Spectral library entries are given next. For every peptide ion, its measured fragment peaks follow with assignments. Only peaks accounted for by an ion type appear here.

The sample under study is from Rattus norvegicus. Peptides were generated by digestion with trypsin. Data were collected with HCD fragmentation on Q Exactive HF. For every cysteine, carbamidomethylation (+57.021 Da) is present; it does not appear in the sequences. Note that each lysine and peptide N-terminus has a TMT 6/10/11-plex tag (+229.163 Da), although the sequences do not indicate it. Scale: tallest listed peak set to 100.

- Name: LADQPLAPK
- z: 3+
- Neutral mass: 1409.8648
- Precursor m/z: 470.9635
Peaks
101.07,7 "imm. Q"
230.17,46 "whole tag"
237.17,27 "y2(2+)"
282.18,4 "internal-PLA"
315.26,4 "a1"
341.15,4 "internal-DQP"
343.25,13 "b1"
376.28,75 "y1"
414.29,11 "b2"
473.33,89 "y2"
526.36,2 "y3-H2O"
529.32,35 "b3"
544.37,29 "y3"
640.35,5 "b4-NH3"
657.38,100 "b4"
839.52,2 "a6"
867.52,5 "b6"
END
Estimated confidence: 0.99

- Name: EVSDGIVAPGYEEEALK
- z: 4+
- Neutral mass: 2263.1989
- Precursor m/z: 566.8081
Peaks
102.06,22 "imm. E"
136.08,34 "imm. Y"
143.12,3 "internal-GI-CO"
155.08,11 "internal-PG"
171.11,5 "internal-GI"
226.12,3 "internal-APG"
230.17,35 "whole tag"
241.08,5 "internal-EE-H2O"
245.18,3 "y2(2+)"
259.09,5 "internal-EE"
293.11,5 "internal-YE"
318.14,9 "internal-PGY"
359.21,4 "b1"
376.28,100 "y1"
447.19,12 "internal-PGYE"
458.28,5 "b2"
489.36,43 "y2"
560.40,22 "y3"
576.23,12 "internal-PGYEE"
632.84,15 "y9(2+)"
660.34,13 "b4"
672.41,30 "y4-NH3"
689.44,10 "y4"
705.28,7 "internal-PGYEEE"
717.36,60 "b5"
818.49,10 "y5"
830.45,52 "b6"
929.52,13 "b7"
947.53,5 "y6"
1000.55,18 "b8"
1167.60,3 "y8"
END
Estimated confidence: 0.99